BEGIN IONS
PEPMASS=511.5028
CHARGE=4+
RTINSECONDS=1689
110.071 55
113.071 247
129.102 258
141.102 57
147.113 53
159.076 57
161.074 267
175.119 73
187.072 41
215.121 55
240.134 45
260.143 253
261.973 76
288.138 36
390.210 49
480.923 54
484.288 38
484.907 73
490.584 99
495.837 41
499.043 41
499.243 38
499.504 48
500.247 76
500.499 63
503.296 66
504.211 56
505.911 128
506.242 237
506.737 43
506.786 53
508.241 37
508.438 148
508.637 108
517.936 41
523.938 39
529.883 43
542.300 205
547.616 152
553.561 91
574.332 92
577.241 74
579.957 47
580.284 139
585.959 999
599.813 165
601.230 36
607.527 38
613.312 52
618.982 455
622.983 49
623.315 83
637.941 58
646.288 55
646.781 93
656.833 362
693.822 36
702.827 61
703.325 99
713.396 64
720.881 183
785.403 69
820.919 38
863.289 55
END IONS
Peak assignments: y(1) at 175.12, y(8)++ at 506.79, y(9)++ at 542.30, y(10)++ at 599.81, y(11)++ at 656.83, y(12)++ at 720.88, y(12)+++ at 480.92, y(13)++ at 785.40, y(13)+++ at 523.94, y(14)++ at 820.92, y(14)+++ at 547.62, y(15)+++ at 585.96, y(16)+++ at 618.98, b(2) at 288.14, a(1) at 161.07, a(2) at 260.14, internal DA-CO at 159.08, internal DA at 187.07
Potential peptides:
* (+57.02)-MVDAEKNDANIREEPVR, probability 0.65
* M(+57.02)VDAEKNDANIREEPVR, probability 0.10
* MVD(+57.02)AEKNDANIREEPVR, probability 0.10
* something else, probability 0.15
These differ only in where the modification sits.
Protein's organism: Caenorhabditis elegans

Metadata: The sample was obtained from Caenorhabditis elegans. The sample: treatment: BS3 cross-linking; dose: 0.5 mM BS3; extract: in-gel trypsin digest of cross-linked bands. Cleaved with trypsin. Acquisition was done on Orbitrap Ascend.